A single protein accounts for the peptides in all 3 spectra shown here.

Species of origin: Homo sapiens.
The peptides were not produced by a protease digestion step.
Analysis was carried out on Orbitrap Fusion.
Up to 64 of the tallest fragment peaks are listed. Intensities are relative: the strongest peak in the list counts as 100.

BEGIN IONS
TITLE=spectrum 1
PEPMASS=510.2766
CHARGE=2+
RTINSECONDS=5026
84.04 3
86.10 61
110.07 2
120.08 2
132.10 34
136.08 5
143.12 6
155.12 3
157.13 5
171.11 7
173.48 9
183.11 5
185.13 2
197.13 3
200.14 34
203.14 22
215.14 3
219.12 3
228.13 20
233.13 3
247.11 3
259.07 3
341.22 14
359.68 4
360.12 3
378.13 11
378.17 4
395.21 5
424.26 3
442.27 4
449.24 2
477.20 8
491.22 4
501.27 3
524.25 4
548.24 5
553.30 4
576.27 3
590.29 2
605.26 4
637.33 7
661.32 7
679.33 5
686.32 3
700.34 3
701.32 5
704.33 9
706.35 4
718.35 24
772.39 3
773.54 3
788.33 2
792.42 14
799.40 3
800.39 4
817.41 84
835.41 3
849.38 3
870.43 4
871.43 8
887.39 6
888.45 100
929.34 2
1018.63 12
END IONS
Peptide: NLITEM(ox)VAL, 0.99
Peak identities: 132.10 (y1 +L) | 203.14 (y2 +A) | 449.24 (y4 +M(ox)V) | 679.33 (y6 +TE) | 792.42 (y7 +I) | 228.13 (b2 +NL) | 341.22 (b3 +I) | 442.27 (b4 +T) | 718.35 (b6 +EM(ox)) | 817.41 (b7 +V) | 888.45 (b8 +A) | 185.13 (y2-18) | 661.32 (y6-18) | 424.26 (b4-18) | 553.30 (b5-18) | 700.34 (b6-18) | 701.32 (b6-17) | 799.40 (b7-18) | 800.39 (b7-17) | 870.43 (b8-18) | 871.43 (b8-17) | 200.14 (a2) | 501.27 (precursor-18^2) | 143.12 (internal-VA-28) | 171.11 (internal-VA) | 197.13 (internal-IT-18) | 215.14 (internal-IT) | 219.12 (internal-M(ox)V-28) | 247.11 (internal-M(ox)V) | 360.12 (internal-TEM(ox)-18) | 378.13 (internal-TEM(ox)) | 477.20 (internal-TEM(ox)V) | 491.22 (internal-ITEM(ox)) | 84.04 (imm(E-18)) | 86.10 (imm(L/I))

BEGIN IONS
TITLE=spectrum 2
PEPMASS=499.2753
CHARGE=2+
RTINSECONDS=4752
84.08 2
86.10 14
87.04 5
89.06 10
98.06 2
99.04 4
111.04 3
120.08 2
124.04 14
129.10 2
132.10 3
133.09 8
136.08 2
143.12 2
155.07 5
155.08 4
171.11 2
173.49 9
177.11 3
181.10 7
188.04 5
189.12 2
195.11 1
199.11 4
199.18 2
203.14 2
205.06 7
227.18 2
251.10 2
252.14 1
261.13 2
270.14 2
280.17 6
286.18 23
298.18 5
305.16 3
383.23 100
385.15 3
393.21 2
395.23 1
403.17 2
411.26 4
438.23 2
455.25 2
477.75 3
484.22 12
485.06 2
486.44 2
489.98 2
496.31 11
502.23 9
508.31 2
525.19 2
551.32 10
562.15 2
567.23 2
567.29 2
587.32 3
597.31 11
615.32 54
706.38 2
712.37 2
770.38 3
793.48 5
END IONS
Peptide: GM(ox)PTVIPPGL, 0.99
Peak identities: 132.10 (y1 +L) | 189.12 (y2 +G) | 286.18 (y3 +P) | 383.23 (y4 +P) | 496.31 (y5 +I) | 793.48 (y8 +PTV) | 205.06 (b2 +GM(ox)) | 403.17 (b4 +PT) | 502.23 (b5 +V) | 615.32 (b6 +I) | 712.37 (b7 +P) | 171.11 (y2-18) | 385.15 (b4-18) | 438.23 (b5-64) | 484.22 (b5-18) | 551.32 (b6-64) | 597.31 (b6-18) | 587.32 (a6) | 155.08 (internal-PG) | 181.10 (internal-PT-18) | 195.11 (internal-PP) | 199.11 (internal-PT) | 252.14 (internal-PPG) | 280.17 (internal-PTV-18) | 298.18 (internal-PTV) | 411.26 (internal-PTVI) | 508.31 (internal-PTVIP) | 86.10 (imm(L/I))

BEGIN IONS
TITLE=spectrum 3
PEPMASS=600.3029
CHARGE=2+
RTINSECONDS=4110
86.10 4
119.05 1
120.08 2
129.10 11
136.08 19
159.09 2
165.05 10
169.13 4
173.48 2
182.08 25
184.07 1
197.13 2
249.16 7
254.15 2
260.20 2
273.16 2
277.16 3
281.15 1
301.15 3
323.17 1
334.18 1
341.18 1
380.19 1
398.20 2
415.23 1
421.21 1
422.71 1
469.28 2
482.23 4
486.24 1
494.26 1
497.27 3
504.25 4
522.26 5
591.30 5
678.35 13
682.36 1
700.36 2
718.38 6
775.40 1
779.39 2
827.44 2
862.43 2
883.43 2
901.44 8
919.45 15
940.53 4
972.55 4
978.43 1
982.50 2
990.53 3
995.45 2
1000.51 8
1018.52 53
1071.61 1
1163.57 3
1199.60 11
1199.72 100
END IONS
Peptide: YLGSTPVGSGVY, 0.99
Peak identities: 182.08 (y1 +Y) | 281.15 (y2 +V) | 482.23 (y5 +GSG) | 678.35 (y7 +PV) | 779.39 (y8 +T) | 277.16 (b2 +YL) | 334.18 (b3 +G) | 421.21 (b4 +S) | 522.26 (b5 +T) | 718.38 (b7 +PV) | 775.40 (b8 +G) | 862.43 (b9 +S) | 919.45 (b10 +G) | 1018.52 (b11 +V) | 504.25 (b5-18) | 700.36 (b7-18) | 901.44 (b10-18) | 1000.51 (b11-18) | 249.16 (a2) | 494.26 (a5) | 990.53 (a11) | 591.30 (precursor-18^2) | 1199.60 (precursor) | 169.13 (internal-PV-28) | 197.13 (internal-PV) | 254.15 (internal-PVG) | 301.15 (internal-VGSG) | 341.18 (internal-PVGS) | 398.20 (internal-PVGSG) | 497.27 (internal-PVGSGV) | 86.10 (imm(L/I)) | 136.08 (imm(Y))

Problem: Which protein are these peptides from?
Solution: Splicing factor 1 (SF1, Q15637).

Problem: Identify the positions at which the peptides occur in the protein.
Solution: GMPTVIPPGL (35-44), NLITEMVAL (111-119), YLGSTPVGSGVY (450-461).

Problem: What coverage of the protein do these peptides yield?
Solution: Coverage: 31 of 639 residues, 5%.